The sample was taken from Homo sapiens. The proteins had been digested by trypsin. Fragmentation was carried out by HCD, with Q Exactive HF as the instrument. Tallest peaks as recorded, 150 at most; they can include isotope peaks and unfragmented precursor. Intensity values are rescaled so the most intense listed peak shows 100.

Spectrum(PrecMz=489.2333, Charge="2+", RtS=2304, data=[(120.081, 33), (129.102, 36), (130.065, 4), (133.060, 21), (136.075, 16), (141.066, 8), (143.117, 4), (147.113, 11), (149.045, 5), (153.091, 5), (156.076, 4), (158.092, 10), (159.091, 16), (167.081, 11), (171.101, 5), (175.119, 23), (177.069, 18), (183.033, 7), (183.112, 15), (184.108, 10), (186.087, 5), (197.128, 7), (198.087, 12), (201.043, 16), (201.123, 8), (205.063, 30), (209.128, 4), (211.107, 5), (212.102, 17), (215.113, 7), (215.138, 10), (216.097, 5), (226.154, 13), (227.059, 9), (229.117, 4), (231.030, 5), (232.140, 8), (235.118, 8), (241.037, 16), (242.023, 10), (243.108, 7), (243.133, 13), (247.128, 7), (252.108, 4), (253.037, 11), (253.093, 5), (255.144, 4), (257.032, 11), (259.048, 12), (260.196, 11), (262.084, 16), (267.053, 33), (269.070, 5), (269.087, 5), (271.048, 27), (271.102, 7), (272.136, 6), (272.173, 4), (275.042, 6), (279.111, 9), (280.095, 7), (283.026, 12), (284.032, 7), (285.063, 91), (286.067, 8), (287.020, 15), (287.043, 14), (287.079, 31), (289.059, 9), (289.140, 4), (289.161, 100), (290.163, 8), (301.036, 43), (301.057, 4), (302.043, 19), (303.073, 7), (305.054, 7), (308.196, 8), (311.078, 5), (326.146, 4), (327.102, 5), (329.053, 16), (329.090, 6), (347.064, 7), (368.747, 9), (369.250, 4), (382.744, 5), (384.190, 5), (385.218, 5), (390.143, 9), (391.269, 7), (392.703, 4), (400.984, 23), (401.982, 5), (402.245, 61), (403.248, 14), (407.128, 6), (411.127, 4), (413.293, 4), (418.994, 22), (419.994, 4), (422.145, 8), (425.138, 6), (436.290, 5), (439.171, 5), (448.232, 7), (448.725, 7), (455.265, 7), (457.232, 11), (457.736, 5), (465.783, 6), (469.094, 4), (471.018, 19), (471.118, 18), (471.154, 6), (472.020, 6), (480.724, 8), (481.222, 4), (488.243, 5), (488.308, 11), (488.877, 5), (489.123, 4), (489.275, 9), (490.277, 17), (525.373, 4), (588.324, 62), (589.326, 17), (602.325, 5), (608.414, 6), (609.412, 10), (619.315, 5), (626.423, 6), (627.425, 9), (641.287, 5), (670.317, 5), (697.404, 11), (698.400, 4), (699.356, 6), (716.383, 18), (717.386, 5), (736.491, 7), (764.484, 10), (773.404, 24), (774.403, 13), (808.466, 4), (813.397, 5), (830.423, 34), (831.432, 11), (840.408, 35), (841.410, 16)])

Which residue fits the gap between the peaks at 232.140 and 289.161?
It works out to 57.021, which fits glycine (G) (residue mass 57.021).

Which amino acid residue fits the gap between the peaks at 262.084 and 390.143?
With a residue mass of 128.059, glutamine (Q) matches the gap of 128.059.

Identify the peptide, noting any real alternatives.
1. M(+15.99)GGQWLGGR (prob. 99%)

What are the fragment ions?
141.066: b2-CH4SO
158.092: y1-NH3
159.091: Imm-W
175.119: y1
177.069: a2
198.087: b3-CH4SO
205.063: b2
215.113: y2-NH3
232.140: y2
243.108: GGQ internal
262.084: b3
272.136: y3-NH3
289.161: y3
290.163: y3 isotope
326.146: b4-CH4SO
385.218: y4-NH3
390.143: b4
402.245: y4
403.248: y4 isotope
457.232: precursor-CH4SO++
457.736: precursor-CH4SO++ isotope
480.724: precursor-NH3++
481.222: precursor-NH3++ isotope
588.324: y5
589.326: y5 isotope
699.356: y6-NH3
716.383: y6
717.386: y6 isotope
773.404: y7
774.403: y7 isotope
813.397: y8-NH3
830.423: y8
831.432: y8 isotope

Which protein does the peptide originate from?
Cytotoxic granule associated RNA binding protein TIA1 (TIA1, P31483), residues 167 to 175; number of other genes with the same peptide: 1.